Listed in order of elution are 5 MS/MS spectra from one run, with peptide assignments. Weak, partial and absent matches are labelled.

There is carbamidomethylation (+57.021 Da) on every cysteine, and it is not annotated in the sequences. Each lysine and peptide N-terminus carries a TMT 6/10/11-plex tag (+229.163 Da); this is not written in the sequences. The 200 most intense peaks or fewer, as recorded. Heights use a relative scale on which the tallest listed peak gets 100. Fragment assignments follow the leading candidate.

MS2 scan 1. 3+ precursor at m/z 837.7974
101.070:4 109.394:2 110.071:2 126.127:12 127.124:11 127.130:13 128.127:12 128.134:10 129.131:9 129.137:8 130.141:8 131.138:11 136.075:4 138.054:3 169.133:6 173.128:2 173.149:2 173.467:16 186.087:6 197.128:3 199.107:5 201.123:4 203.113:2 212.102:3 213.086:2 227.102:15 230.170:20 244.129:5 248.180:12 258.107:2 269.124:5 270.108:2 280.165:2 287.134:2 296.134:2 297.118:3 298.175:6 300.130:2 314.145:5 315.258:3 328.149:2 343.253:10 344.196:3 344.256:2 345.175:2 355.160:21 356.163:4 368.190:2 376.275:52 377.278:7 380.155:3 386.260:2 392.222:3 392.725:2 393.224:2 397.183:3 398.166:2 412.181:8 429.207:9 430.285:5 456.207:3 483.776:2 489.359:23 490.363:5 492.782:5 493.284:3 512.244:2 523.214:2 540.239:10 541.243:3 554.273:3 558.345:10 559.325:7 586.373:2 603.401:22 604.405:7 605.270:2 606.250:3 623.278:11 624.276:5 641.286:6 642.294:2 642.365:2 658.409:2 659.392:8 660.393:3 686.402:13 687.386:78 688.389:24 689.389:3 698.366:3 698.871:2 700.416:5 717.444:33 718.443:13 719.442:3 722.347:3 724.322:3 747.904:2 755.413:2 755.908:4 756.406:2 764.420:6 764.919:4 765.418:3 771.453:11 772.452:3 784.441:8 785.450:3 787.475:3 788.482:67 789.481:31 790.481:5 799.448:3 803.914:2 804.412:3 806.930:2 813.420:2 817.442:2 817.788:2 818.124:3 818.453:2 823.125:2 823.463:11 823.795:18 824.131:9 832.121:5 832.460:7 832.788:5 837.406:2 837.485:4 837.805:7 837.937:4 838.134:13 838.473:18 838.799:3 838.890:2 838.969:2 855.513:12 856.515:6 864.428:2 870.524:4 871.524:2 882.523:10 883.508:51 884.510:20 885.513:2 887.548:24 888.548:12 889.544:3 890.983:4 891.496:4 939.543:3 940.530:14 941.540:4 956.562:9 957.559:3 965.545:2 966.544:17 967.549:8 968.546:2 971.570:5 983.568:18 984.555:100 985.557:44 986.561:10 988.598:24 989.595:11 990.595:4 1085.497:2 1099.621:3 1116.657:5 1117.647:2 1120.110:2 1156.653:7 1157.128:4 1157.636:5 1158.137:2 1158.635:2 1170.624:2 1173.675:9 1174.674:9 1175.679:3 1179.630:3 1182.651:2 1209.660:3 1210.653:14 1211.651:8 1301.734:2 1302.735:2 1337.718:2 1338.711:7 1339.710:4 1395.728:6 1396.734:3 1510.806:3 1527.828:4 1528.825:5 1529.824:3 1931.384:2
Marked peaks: 376.28 y1 +K; 489.36 y2 +I; 603.40 y3 +N; 717.44 y4 +N; 788.48 y5 +A; 887.55 y6 +V; 988.60 y7 +T; 1116.66 y8 +Q; 1173.68 y9 +G; 1301.73 y10 +Q; 1527.83 y12 +PE; 764.42 y12 2+; 343.25 b1 +I; 430.29 b2 +S; 558.35 b3 +Q; 687.39 b4 +Q(deam); 784.44 b5 +P; 883.51 b6 +V; 984.56 b7 +T; 1210.65 b9 +PE; 1338.71 b10 +Q; 1395.73 b11 +G; 586.37 y3-NH3; 700.42 y4-NH3; 771.45 y5-NH3; 870.52 y6-NH3; 971.57 y7-NH3; 1099.62 y8-NH3; 1156.65 y9-NH3; 642.37 y10-H2O 2+; 1510.81 y12-NH3; 755.41 y12-H2O 2+; 755.91 y12-NH3 2+; 966.54 b7-H2O; 315.26 a1; 659.39 a4; 855.51 a6; 956.56 a7; 1182.65 a9; 832.12 prec-NH3 3+; 169.13 int(PV-CO); 173.13 int(VT-CO); 186.09 int(QG); 197.13 int(PV); 199.11 int(TP); 201.12 int(VT); 227.10 int(Q(deam)P); 258.11 int(QQ(deam)); 269.12 int(GQT-H2O); 280.17 int(PVT-H2O); 287.13 int(GQT); 298.18 int(PVT); 300.13 int(ANN); 314.15 int(QGQ); 328.15 int(TPE); 355.16 int(QQ(deam)P); 412.18 int(PEQG); 456.21 int(TPEQ); 540.24 int(PEQGQ); 641.29 int(PEQGQT); 101.07 imm. Q; 230.17 cleaved tag; 126.13 reporter; 127.12 reporter; 127.13 reporter; 128.13 reporter; 128.13 reporter; 129.13 reporter; 129.14 reporter; 130.14 reporter; 131.14 reporter; 344.26 b1 iso1; 356.16 int(QQ(deam)P) iso1; 377.28 y1 iso1; 490.36 y2 iso1; 541.24 int(PEQGQ) iso1; 604.41 y3 iso1; 642.29 int(PEQGQT) iso1; 660.39 a4 iso1; 688.39 b4 iso1; 689.39 b4 iso2; 718.44 y4 iso1; 719.44 y4 iso2; 756.41 y12-NH3 2+ iso1; 764.92 y12 2+ iso1; 765.42 y12 2+ iso2; 772.45 y5-NH3 iso1; 785.45 b5 iso1; 789.48 y5 iso1; 790.48 y5 iso2; 832.46 prec-NH3 3+ iso1; 832.79 prec-NH3 3+ iso2; 856.52 a6 iso1; 871.52 y6-NH3 iso1; 884.51 b6 iso1; 885.51 b6 iso2; 888.55 y6 iso1; 889.54 y6 iso2; 957.56 a7 iso1; 967.55 b7-H2O iso1; 968.55 b7-H2O iso2; 985.56 b7 iso1; 986.56 b7 iso2; 989.60 y7 iso1; 990.60 y7 iso2; 1174.67 y9 iso1; 1175.68 y9 iso2; 1211.65 b9 iso1; 1302.74 y10 iso1; 1339.71 b10 iso1; 1396.73 b11 iso1; 1528.83 y12 iso1; 1529.82 y12 iso2
Top hit: ISQQ(deam)PVTPEQGQTVANNIK
Estimated confidence: 50%
Alternatives: ISQ(deam)QPVTPEQGQTVANNIK - 50%

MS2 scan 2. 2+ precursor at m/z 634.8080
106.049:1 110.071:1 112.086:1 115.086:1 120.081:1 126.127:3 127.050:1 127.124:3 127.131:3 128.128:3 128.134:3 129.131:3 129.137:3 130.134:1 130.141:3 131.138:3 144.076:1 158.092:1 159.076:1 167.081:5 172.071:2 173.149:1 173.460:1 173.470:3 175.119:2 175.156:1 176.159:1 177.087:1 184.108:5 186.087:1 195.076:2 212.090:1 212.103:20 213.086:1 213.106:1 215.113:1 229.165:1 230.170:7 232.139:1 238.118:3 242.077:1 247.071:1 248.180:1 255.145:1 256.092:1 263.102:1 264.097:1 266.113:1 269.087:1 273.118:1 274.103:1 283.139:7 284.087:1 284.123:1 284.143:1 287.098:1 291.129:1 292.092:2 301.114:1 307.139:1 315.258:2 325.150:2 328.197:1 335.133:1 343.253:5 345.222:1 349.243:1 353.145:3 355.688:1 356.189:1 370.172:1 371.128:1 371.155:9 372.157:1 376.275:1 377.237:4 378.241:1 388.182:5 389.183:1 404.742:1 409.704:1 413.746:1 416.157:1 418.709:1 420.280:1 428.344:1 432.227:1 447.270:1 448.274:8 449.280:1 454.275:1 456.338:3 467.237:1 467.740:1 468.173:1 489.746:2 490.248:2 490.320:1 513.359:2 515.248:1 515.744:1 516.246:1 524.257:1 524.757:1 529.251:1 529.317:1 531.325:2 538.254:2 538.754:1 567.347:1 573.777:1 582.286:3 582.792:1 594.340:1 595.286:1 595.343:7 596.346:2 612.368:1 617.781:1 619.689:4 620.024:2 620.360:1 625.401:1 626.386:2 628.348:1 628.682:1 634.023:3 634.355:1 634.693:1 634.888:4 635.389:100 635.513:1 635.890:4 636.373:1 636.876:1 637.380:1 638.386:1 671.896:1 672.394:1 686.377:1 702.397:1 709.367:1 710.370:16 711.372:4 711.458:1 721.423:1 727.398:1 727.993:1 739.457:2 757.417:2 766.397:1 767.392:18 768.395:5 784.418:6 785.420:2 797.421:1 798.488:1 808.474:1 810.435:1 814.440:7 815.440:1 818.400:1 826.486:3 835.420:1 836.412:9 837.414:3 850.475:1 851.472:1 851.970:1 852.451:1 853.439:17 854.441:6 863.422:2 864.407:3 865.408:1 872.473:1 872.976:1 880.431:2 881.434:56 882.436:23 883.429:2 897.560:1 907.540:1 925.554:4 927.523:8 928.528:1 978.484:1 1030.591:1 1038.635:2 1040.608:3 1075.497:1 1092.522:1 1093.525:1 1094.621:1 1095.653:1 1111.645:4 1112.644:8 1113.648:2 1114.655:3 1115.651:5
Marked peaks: 106.05 y1 +S; 177.09 y2 +A; 291.13 y3 +N; 388.18 y4 +P; 377.24 b1 +F; 448.27 b2 +A; 595.34 b3 +F; 710.37 b4 +N(deam); 767.39 b5 +G; 881.43 b6 +N; 978.48 b7 +P; 1092.52 b8 +N; 159.08 y2-H2O; 273.12 y3-H2O; 274.10 y3-NH3; 370.17 y4-H2O; 371.16 y4-NH3; 863.42 b6-H2O; 864.41 b6-NH3; 1075.50 b8-NH3; 349.24 a1; 420.28 a2; 567.35 a3; 853.44 a6; 283.14 int(PNA); 287.10 int(N(deam)GN); 120.08 imm. F; 230.17 cleaved tag; 126.13 reporter; 127.12 reporter; 127.13 reporter; 128.13 reporter; 128.13 reporter; 129.13 reporter; 129.14 reporter; 130.13 reporter; 130.14 reporter; 131.14 reporter; 284.14 int(PNA) iso1; 372.16 y4-NH3 iso1; 378.24 b1 iso1; 389.18 y4 iso1; 449.28 b2 iso1; 596.35 b3 iso1; 711.37 b4 iso1; 768.40 b5 iso1; 854.44 a6 iso1; 865.41 b6-NH3 iso1; 882.44 b6 iso1; 1093.53 b8 iso1
Top hit: FAFN(deam)GNPNAS
Estimated confidence: 99%
Chemical formula: C54[13C]4H82N13[15N]O18
Monoisotopic mass: 1267.6036 Da
Residues the ladder does not order: none

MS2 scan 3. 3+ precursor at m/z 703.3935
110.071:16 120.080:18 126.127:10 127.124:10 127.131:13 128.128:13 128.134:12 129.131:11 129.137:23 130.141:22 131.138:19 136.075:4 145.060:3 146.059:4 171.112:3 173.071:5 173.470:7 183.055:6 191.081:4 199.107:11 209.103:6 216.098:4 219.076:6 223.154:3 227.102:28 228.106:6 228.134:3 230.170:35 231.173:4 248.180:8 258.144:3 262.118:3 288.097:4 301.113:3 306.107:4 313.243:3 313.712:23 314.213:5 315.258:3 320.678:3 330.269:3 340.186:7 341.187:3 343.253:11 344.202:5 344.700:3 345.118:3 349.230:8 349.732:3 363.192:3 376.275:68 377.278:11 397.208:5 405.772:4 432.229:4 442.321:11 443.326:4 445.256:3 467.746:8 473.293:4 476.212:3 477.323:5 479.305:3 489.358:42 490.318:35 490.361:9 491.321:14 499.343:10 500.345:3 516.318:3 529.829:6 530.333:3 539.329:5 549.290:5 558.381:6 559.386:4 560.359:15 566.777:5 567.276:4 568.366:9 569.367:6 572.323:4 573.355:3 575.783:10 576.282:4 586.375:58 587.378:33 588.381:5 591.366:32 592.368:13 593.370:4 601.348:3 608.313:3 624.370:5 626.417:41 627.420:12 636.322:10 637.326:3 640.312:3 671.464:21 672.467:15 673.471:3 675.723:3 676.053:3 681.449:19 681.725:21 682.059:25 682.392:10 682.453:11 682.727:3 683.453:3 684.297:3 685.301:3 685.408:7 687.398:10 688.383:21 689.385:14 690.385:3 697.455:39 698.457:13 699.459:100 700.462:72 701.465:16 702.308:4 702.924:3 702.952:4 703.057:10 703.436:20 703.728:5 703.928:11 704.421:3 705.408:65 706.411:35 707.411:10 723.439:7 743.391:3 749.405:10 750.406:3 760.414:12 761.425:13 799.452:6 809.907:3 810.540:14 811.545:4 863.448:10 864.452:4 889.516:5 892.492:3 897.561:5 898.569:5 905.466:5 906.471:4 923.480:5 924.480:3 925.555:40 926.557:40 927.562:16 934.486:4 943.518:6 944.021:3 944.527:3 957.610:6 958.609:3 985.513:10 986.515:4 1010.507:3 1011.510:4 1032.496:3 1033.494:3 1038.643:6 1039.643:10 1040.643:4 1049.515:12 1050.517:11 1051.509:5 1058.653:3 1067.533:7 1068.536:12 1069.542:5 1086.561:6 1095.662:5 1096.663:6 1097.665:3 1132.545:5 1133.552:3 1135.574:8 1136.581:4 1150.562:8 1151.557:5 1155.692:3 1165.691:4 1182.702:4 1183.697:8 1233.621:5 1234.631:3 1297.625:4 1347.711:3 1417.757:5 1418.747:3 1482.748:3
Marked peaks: 376.28 y1 +K; 489.36 y2 +I; 626.42 y3 +H; 313.71 y3 2+; 697.46 y4 +A; 349.23 y4 2+; 810.54 y5 +L; 405.77 y5 2+; 957.61 y6 +F; 479.31 y6 2+; 1058.65 y7 +T; 529.83 y7 2+; 549.29 b3 +M(ox)AT; 636.32 b4 +S; 749.41 b5 +L; 863.45 b6 +N; 934.49 b7 +A; 1049.52 b8 +D; 1150.56 b9 +T; 1297.63 b10 +F; 809.91 b13 2+ +LAH; 572.32 b4-CH4SO; 685.41 b5-CH4SO; 799.45 b6-CH4SO; 985.51 b8-CH4SO; 1086.56 b9-CH4SO; 1132.55 b9-H2O; 1233.62 b10-CH4SO; 1417.76 b12-CH4SO; 681.73 prec-CH4SO 3+; 703.06 prec 3+; 301.11 int(NAD); 110.07 imm. H; 120.08 imm. F; 230.17 cleaved tag; 126.13 reporter; 127.12 reporter; 127.13 reporter; 128.13 reporter; 128.13 reporter; 129.13 reporter; 129.14 reporter; 130.14 reporter; 131.14 reporter; 231.17 cleaved tag iso1; 314.21 y3 2+ iso1; 349.73 y4 2+ iso1; 377.28 y1 iso1; 490.36 y2 iso1; 530.33 y7 2+ iso1; 627.42 y3 iso1; 637.33 b4 iso1; 682.06 prec-CH4SO 3+ iso1; 682.39 prec-CH4SO 3+ iso2; 682.73 prec-CH4SO 3+ iso3; 698.46 y4 iso1; 750.41 b5 iso1; 811.55 y5 iso1; 864.45 b6 iso1; 958.61 y6 iso1; 986.52 b8-CH4SO iso1; 1050.52 b8 iso1; 1133.55 b9-H2O iso1; 1151.56 b9 iso1; 1234.63 b10-CH4SO iso1
Top hit: M(ox)ATSLNADTFLAHIK selected as M+1
Estimated confidence: 99%
Chemical formula: C88[13C]8H157N21[15N]2O27S
Monoisotopic mass: 2106.1549 Da
Residues the ladder does not order: M1-T3

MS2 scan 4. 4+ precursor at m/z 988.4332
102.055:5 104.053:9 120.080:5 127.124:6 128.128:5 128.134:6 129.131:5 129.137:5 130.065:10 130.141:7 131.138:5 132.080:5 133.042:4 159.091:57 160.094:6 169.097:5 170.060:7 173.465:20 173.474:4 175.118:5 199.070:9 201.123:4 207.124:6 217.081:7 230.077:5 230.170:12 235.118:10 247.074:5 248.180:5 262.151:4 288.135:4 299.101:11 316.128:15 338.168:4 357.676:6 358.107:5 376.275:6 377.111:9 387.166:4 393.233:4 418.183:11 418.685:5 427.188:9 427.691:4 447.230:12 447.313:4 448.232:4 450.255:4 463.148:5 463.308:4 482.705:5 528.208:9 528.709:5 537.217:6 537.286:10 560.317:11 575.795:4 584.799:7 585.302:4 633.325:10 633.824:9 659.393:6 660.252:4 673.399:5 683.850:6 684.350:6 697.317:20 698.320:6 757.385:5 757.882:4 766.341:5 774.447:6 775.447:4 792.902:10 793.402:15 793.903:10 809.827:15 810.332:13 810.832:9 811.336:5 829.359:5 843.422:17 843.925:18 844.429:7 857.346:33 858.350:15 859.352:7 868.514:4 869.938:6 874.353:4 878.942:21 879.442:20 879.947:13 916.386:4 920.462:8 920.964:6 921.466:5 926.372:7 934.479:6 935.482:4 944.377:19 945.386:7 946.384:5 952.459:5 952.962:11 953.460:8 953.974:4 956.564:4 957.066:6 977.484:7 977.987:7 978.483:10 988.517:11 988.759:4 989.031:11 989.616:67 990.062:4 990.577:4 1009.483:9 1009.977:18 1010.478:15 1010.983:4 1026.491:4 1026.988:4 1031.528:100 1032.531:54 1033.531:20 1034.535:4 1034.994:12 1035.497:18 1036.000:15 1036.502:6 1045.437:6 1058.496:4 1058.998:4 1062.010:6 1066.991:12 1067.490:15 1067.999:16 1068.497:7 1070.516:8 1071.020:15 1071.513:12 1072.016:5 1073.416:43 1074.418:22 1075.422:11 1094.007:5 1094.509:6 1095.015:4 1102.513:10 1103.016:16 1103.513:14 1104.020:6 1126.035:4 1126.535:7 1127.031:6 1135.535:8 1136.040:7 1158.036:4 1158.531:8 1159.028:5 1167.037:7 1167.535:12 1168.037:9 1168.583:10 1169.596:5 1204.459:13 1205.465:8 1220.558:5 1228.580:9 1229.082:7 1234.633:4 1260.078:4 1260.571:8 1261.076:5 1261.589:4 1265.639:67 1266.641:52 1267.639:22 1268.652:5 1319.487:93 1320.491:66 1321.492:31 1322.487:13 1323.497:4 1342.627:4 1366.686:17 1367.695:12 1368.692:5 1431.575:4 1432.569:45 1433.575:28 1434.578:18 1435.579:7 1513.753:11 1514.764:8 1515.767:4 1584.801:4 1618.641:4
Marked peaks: 175.12 y1 +R; 262.15 y2 +S; 447.23 y4 +GQ; 560.32 y5 +I; 673.40 y6 +I; 774.45 y7 +T; 934.48 y8 +C; 1031.53 y9 +P; 1168.58 y10 +H; 584.80 y10 2+; 1265.64 y11 +P; 633.33 y11 2+; 1366.69 y12 +T; 683.85 y12 2+; 1513.75 y13 +F; 757.39 y13 2+; 1584.80 y14 +A; 792.90 y14 2+; 843.42 y15 2+ +T; 878.94 y16 2+ +A; 952.46 y17 2+ +M(ox); 1009.98 y18 2+ +N(deam); 1066.99 y19 2+ +N; 1102.51 y20 2+ +A; 1167.04 y21 2+ +E; 1260.08 y22 2+ +W; 393.23 b1 +Y; 450.26 b2 +G; 537.29 b3 +S; 697.32 b4 +C; 857.35 b5 +C; 944.38 b6 +S; 1073.42 b7 +E; 1204.46 b8 +M; 1319.49 b9 +D; 1432.57 b10 +I; 1618.64 b11 +W; 575.80 y10-H2O 2+; 869.94 y16-H2O 2+; 920.46 y17-CH4SO 2+; 1034.99 y19-CH4SO 2+; 1058.50 y19-NH3 2+; 1070.52 y20-CH4SO 2+; 1094.01 y20-NH3 2+; 1158.04 y21-H2O 2+; 1158.53 y21-NH3 2+; 926.37 b6-H2O; 916.39 a6; 199.07 int(SE-H2O); 207.12 int(PH-CO); 217.08 int(SE); 230.08 int(NN(deam)); 235.12 int(PH); 247.07 int(MD); 288.14 int(WE-CO); 316.13 int(WE); 377.11 int(CSE); 387.17 int(WEA); 463.15 int(SEMD); 585.30 int(PCTII); 102.06 imm. E; 104.05 imm. M; 120.08 imm. F; 133.04 imm. C(cam); 159.09 imm. W; 230.17 cleaved tag; 127.12 reporter; 128.13 reporter; 128.13 reporter; 129.13 reporter; 129.14 reporter; 130.14 reporter; 131.14 reporter; 160.09 imm. W iso1; 448.23 y4 iso1; 633.82 y11 2+ iso1; 684.35 y12 2+ iso1; 698.32 b4 iso1; 757.88 y13 2+ iso1; 775.45 y7 iso1; 793.40 y14 2+ iso1; 793.90 y14 2+ iso2; 843.93 y15 2+ iso1; 844.43 y15 2+ iso2; 858.35 b5 iso1; 859.35 b5 iso2; 879.44 y16 2+ iso1; 879.95 y16 2+ iso2; 920.96 y17-CH4SO 2+ iso1; 921.47 y17-CH4SO 2+ iso2; 935.48 y8 iso1; 945.39 b6 iso1; 946.38 b6 iso2; 952.96 y17 2+ iso1; 953.46 y17 2+ iso2; 1010.48 y18 2+ iso1; 1010.98 y18 2+ iso2; 1032.53 y9 iso1; 1033.53 y9 iso2; 1034.54 y9 iso3; 1035.50 y19-CH4SO 2+ iso1; 1036.00 y19-CH4SO 2+ iso2; 1036.50 y19-CH4SO 2+ iso3; 1059.00 y19-NH3 2+ iso1; 1067.49 y19 2+ iso1; 1068.00 y19 2+ iso2; 1068.50 y19 2+ iso3; 1071.02 y20-CH4SO 2+ iso1; 1071.51 y20-CH4SO 2+ iso2; 1072.02 y20-CH4SO 2+ iso3; 1074.42 b7 iso1; 1075.42 b7 iso2; 1094.51 y20-NH3 2+ iso1; 1095.02 y20-NH3 2+ iso2; 1103.02 y20 2+ iso1; 1103.51 y20 2+ iso2; 1104.02 y20 2+ iso3; 1159.03 y21-NH3 2+ iso1; 1167.54 y21 2+ iso1; 1168.04 y21 2+ iso2; 1169.60 y10 iso1; 1205.47 b8 iso1; 1260.57 y22 2+ iso1; 1261.08 y22 2+ iso2; 1266.64 y11 iso1; 1267.64 y11 iso2; 1268.65 y11 iso3; 1320.49 b9 iso1; 1321.49 b9 iso2; 1322.49 b9 iso3; 1367.70 y12 iso1; 1368.69 y12 iso2; 1433.58 b10 iso1; 1434.58 b10 iso2; 1435.58 b10 iso3; 1514.76 y13 iso1; 1515.77 y13 iso2
Top hit: YGSCCSEMDIWEANN(deam)M(ox)ATAFTPHPCTIIGQSR
Estimated confidence: 50%
Alternatives: YGSCCSEMDIWEAN(deam)NM(ox)ATAFTPHPCTIIGQSR - 45%

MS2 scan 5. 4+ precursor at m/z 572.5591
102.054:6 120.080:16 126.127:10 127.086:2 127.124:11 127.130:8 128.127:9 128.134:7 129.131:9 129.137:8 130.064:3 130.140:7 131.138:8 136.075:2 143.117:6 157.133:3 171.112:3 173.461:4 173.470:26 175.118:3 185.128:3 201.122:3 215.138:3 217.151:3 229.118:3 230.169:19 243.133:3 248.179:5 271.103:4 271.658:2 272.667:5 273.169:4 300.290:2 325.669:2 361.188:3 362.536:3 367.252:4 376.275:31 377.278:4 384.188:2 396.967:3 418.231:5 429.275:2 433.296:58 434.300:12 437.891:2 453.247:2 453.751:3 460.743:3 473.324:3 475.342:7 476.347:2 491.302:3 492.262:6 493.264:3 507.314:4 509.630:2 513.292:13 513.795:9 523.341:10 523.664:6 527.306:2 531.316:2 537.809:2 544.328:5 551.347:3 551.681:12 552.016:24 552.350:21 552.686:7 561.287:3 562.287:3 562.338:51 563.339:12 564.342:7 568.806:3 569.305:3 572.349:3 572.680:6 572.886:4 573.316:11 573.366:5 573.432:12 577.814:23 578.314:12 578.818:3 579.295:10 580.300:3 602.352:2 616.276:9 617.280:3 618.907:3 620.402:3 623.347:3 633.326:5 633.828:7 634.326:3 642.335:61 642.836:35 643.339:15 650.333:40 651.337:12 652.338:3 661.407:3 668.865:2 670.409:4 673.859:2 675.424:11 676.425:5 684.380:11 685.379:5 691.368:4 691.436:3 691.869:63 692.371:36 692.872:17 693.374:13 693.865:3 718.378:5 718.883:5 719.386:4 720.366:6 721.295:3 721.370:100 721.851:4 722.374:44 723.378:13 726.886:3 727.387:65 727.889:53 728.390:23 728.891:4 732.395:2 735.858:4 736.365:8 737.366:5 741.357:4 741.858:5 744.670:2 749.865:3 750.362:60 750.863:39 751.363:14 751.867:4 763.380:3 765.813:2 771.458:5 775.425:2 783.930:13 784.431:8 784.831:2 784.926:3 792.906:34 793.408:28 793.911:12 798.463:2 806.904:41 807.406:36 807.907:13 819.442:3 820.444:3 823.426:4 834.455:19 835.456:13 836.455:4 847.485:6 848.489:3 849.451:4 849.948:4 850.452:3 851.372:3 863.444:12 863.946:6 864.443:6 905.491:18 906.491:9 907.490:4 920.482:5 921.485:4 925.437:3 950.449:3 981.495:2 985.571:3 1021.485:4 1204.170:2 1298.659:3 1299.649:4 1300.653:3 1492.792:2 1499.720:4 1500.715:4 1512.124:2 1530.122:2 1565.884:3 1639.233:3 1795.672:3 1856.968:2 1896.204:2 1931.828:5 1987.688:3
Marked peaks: 376.28 y1 +K; 433.30 y2 +G; 217.15 y2 2+; 562.34 y3 +E; 675.42 y4 +L; 577.81 y9 2+; 642.34 y10 2+ +E; 691.87 y11 2+ +V; 727.39 y12 2+ +A; 783.93 y13 2+ +I; 819.44 y14 2+ +A; 492.26 b2 +FD; 579.30 b3 +S; 650.33 b4 +A; 721.37 b5 +A; 834.46 b6 +I; 905.49 b7 +A; 1499.72 b13; 544.33 y3-H2O; 272.67 y3-H2O 2+; 568.81 y9-H2O 2+; 569.31 y9-NH3 2+; 633.33 y10-H2O 2+; 718.38 y12-H2O 2+; 561.29 b3-H2O; 693.37 a5; 143.12 int(AV-CO); 157.13 int(AI-CO); 171.11 int(AV); 185.13 int(AI); 201.12 int(VE-CO); 215.14 int(LE-CO); 229.12 int(VE); 243.13 int(LE); 102.05 imm. E; 120.08 imm. F; 230.17 cleaved tag; 126.13 reporter; 127.12 reporter; 127.13 reporter; 128.13 reporter; 128.13 reporter; 129.13 reporter; 129.14 reporter; 130.14 reporter; 131.14 reporter; 273.17 y3-H2O 2+ iso1; 377.28 y1 iso1; 434.30 y2 iso1; 493.26 b2 iso1; 563.34 y3 iso1; 564.34 y3 iso2; 578.31 y9 2+ iso1; 578.82 y9 2+ iso2; 580.30 b3 iso1; 633.83 y10-H2O 2+ iso1; 634.33 y10-H2O 2+ iso2; 642.84 y10 2+ iso1; 643.34 y10 2+ iso2; 651.34 b4 iso1; 652.34 b4 iso2; 676.43 y4 iso1; 692.37 y11 2+ iso1; 692.87 y11 2+ iso2; 718.88 y12-H2O 2+ iso1; 719.39 y12-H2O 2+ iso2; 722.37 b5 iso1; 723.38 b5 iso2; 727.89 y12 2+ iso1; 728.39 y12 2+ iso2; 728.89 y12 2+ iso3; 784.43 y13 2+ iso1; 784.93 y13 2+ iso2; 835.46 b6 iso1; 836.46 b6 iso2; 906.49 b7 iso1; 907.49 b7 iso2; 1500.72 b13 iso1
Top hit: FDSAAIAVEEASGILEGK and a sodium ion in place of a proton (+21.982 Da), position not fixed by the fragments
Estimated confidence: 90%

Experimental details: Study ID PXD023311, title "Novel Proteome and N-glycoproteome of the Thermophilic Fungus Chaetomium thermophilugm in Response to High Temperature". Sampled organism(s): Thermochaetoides thermophila. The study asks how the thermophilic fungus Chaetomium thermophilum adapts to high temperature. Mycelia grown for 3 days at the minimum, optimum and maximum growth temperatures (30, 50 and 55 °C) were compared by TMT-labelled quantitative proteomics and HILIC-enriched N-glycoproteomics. Sample details: strain: CGMCC 3.17990; material: mycelium; medium: CCM medium; time: 3 days growth; temperature: 30, 50 and 55 °C mixed in one TMT set; fraction: 16. Protein cleavage by trypsin. Acquired on Q Exactive Plus with HCD.